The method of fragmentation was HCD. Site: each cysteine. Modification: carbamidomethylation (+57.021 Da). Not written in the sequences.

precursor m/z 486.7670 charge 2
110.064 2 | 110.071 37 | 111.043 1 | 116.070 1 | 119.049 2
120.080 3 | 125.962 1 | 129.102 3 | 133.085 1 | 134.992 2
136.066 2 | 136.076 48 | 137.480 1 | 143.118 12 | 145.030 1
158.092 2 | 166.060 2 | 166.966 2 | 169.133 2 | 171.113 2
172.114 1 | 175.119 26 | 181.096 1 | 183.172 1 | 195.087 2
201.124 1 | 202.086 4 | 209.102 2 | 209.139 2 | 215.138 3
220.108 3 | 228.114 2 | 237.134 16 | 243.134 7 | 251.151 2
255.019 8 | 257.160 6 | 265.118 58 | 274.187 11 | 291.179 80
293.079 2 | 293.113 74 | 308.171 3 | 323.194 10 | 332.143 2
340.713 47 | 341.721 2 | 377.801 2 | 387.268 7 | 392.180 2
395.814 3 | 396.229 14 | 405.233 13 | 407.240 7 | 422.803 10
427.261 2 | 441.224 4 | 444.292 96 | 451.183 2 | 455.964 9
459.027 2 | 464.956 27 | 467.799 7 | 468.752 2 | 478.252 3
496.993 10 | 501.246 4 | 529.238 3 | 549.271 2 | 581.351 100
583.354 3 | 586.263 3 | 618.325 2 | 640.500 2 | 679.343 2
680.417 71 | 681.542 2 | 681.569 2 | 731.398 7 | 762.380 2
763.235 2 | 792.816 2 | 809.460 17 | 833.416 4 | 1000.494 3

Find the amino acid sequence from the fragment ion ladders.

In neutral form, the 2+ precursor at m/z 486.7670 has a mass of 971.519 Da.

We read the y series from the C-terminus, starting from water plus a proton (19.018):
y1 175.119: +156.101 = R
y2 274.187: +99.068 = V
y3 387.268: +113.081 = L/I
y4 444.292: +57.024 = G
y5 581.351: +137.059 = H
y6 680.417: +99.066 = V
y7 809.460: +129.043 = E
Gap from the last y ion to MH+: 163.07 = Y

b ions, from the N-terminus, starting at a proton (1.007):
b2 293.113: +292.106 = possibly E + Y (order not shown)
b3 392.180: +99.067 = V
b4 529.238: +137.058 = H
b5 586.263: +57.025 = G
From: last b ion; to: whole peptide (MH+ - H2O); difference: 368.25 = an unassigned stretch

Peptide match YEVHGIVR; calc. mass 971.519 Da. The ladders do not distinguish L from I.

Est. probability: 99%
Fragment annotation:
581.351 → y5+
444.292 → y4+
291.179 → y5++
293.113 → b2+
680.417 → y6+
265.118 → a2+
136.076 → imm Y
340.713 → y6++
110.071 → imm H
175.119 → y1+
809.460 → y7+
237.134 → int VH
396.229 → y7-H2O++
405.233 → y7++
143.118 → int GI-CO
274.187 → y2+
387.268 → y3+
407.240 → int VHGI
257.160 → y2-NH3+
501.246 → a4+
308.171 → int HGI
529.238 → b4+
478.252 → precursor-NH3++
586.263 → b5+
209.139 → int VH-CO
195.087 → int HG
392.180 → b3+
158.092 → y1-NH3+
427.261 → y4-NH3+
171.113 → int GI